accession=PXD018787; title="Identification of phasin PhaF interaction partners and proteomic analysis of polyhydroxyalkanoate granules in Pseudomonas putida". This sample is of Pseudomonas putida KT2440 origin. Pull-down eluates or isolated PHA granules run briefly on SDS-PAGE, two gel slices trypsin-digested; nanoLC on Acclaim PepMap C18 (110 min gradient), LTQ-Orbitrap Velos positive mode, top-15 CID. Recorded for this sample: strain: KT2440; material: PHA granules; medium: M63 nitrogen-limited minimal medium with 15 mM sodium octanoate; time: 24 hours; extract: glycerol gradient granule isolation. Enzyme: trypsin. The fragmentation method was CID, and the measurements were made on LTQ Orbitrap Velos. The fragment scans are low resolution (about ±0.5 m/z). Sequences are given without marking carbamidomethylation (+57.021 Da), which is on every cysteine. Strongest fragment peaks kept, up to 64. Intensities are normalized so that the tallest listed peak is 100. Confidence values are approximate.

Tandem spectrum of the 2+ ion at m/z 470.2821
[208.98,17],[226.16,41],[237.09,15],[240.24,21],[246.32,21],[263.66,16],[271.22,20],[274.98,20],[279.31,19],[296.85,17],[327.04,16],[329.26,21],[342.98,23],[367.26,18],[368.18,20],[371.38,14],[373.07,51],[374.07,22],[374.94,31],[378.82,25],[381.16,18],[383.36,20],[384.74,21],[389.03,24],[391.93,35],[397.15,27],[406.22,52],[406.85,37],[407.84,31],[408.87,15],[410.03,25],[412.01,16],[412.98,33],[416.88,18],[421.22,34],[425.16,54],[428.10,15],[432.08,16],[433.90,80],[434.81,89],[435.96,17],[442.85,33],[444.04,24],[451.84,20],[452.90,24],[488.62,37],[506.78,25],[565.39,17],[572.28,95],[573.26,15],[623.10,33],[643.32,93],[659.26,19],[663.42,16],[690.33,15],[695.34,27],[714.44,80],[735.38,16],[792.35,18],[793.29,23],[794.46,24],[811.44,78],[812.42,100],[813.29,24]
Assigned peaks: {"226.16": "b2", "368.18": "b4", "406.22": "y8++", "572.28": "y5", "573.26": "y5 13C", "643.32": "y6", "714.44": "y7", "794.46": "y8-NH3", "811.44": "y8"}
Putative peptide: KPAAPTQVK
Match confidence: 0.99
Modifications: none | Formula: C42H74N12O12 | Error: -5.6 ppm | Intensity explained: 25% | Bonds covered: 4 of 8 | Source protein: ABC-type transport auxiliary lipoprotein component domain-containing protein (PP_4911, Q88DB6) | Residues: 220-228 | Measured neutral mass: 938.550 Da | Residues whose order the peaks leave open: P5-K9